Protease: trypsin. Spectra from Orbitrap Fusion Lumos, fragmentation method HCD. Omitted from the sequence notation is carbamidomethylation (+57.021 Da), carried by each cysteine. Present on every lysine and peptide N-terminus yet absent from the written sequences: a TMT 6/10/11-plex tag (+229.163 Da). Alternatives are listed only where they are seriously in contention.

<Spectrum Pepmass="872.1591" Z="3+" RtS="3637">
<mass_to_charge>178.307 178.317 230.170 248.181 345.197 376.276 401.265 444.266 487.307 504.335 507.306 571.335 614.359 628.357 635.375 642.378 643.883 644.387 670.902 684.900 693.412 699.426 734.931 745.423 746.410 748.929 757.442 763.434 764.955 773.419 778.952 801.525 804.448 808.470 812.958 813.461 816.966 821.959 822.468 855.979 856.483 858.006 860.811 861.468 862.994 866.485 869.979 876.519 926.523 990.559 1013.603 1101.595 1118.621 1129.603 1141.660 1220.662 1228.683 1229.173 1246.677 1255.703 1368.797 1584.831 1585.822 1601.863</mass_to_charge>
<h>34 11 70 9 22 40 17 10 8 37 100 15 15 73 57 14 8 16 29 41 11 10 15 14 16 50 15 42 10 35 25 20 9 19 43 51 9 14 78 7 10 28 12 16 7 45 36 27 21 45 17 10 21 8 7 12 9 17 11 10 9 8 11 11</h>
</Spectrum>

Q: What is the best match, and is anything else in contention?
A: DVKPDQNLQQNLQMQK
Assignment confidence: almost certain, 99%

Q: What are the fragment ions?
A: [(507.306, "b5^2"), (628.357, "b7^2"), (230.170, "intact tag"), (635.375, "y3"), (813.461, "b10^2+i"), (748.929, "b9^2"), (990.559, "y6"), (866.485, "precursor-NH3^3"), (812.958, "b10^2"), (763.434, "y4"), (684.900, "b8^2"), (376.276, "y1"), (504.335, "y2"), (869.979, "b11^2"), (876.519, "y5"), (345.197, "b1"), (926.523, "b12^2"), (1118.621, "y7"), (801.525, "b3"), (1013.603, "b5"), (401.265, "b3^2"), (861.468, "b11-NH3^2"), (746.410, "y4-NH3"), (571.335, "b6^2"), (745.423, "y4-H2O"), (1585.822, "y11-NH3+i"), (1601.863, "y11"), (1246.677, "y8"), (1101.595, "y7-NH3"), (444.266, "b2"), (1255.703, "b7"), (804.448, "b10-NH3^2"), (1368.797, "b8"), (487.307, "y2-NH3"), (1584.831, "y11-NH3"), (1141.660, "b6")]

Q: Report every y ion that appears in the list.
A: y1, y2, y3, y4, y5, y6, y7, y8 and y11.

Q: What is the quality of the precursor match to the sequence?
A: We calculate m/z 872.1578, so the error is +1.4 ppm.

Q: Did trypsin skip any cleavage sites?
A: No missed sites.